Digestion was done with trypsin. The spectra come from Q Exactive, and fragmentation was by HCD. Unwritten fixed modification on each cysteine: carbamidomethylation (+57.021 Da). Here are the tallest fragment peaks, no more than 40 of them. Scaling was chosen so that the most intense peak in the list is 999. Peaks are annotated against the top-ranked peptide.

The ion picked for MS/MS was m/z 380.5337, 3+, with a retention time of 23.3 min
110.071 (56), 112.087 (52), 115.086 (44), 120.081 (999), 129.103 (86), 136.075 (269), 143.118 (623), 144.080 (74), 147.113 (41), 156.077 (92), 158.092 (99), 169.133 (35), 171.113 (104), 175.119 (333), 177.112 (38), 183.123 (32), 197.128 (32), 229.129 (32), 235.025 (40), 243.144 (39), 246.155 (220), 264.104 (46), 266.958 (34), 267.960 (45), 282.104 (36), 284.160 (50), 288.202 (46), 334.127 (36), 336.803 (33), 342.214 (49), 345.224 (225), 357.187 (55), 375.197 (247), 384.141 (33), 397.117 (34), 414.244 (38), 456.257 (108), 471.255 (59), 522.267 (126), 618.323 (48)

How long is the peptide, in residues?
9 residues.

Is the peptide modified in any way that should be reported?
No, nothing to report.

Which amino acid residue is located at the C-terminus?
Arginine, symbol R.

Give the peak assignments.
mz,ion
175.119,y1+ +R
246.155,y2+ +A
375.197,y3+ +E
522.267,y4+ +F
243.144,b2+ +KN
342.214,b3+ +V
471.255,b4+ +E
618.323,b5+ +F
158.092,y1-NH3+
229.129,y2-NH3+
357.187,y3-H2O+
112.087,imm(R-NH3)
120.081,imm(F)

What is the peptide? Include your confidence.
KNVEFFEAR
Certainty: 0.99

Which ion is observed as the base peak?
The identity of the m/z 120.081 peak is imm(F): the immonium ion of phenylalanine.

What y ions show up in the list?
y1, y2, y3 and y4.

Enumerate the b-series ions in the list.
b2, b3, b4 and b5.

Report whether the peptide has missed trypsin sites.
Number missed: 1, directly after K1.